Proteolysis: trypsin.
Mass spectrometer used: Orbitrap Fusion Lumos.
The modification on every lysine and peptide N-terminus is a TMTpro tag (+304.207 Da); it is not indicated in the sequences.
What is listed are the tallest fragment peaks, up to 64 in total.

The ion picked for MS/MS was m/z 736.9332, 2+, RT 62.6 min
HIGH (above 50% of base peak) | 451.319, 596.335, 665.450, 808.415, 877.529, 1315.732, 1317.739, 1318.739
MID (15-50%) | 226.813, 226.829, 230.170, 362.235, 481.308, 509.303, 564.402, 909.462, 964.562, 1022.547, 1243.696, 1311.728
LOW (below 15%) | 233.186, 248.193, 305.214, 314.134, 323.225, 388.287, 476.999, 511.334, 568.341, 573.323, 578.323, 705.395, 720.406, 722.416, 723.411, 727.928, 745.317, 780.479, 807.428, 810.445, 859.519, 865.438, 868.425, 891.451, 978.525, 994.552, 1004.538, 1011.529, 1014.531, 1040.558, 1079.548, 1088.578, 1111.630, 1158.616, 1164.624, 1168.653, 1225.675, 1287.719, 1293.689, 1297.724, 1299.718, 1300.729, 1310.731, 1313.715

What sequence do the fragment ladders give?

The neutral mass calculated from the precursor m/z 736.9332 and charge 2+ is 1471.852 Da.

y ladder from the C-terminus, baseline water + proton = 19.018:
y1 451.319: +432.301 = K(+304.21)
y2 564.402: +113.083 = L/I
y3 665.450: +101.048 = T
y4 780.479: +115.029 = D
y5 877.529: +97.050 = P
y6 964.562: +87.033 = S
y7 1111.630: +147.068 = F
Last y ion to whole peptide (MH+): 361.23 = G with the terminal +304.21

b ladder (N-terminus first), start = proton (1.007):
b1 362.235: +361.228 = G with the terminal +304.21
b2 509.303: +147.068 = F
b3 596.335: +87.032 = S
b5 808.415: +212.080 = a gap that could be D + P
b6 909.462: +101.047 = T
b7 1022.547: +113.085 = L/I
The whole peptide (MH+ - H2O) lies 432.30 above the last b ion, matching K(+304.21)

The spectrum is assigned to GFSPDTLK, calculated mass 1471.853 Da. The mass differences alone cannot distinguish L from I.

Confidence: firm
Marked peaks: 305.214: intact tag | 314.134: PDT internal | 362.235: b1 | 451.319: y1 | 481.308: a2 | 509.303: b2 | 564.402: y2 | 568.341: a3 | 578.323: b3-H2O | 596.335: b3 | 665.450: y3 | 727.928: precursor-H2O++ | 780.479: y4 | 808.415: b5 | 859.519: y5-H2O | 877.529: y5 | 891.451: b6-H2O | 909.462: b6 | 964.562: y6 | 994.552: a7 | 1004.538: b7-H2O | 1022.547: b7 | 1111.630: y7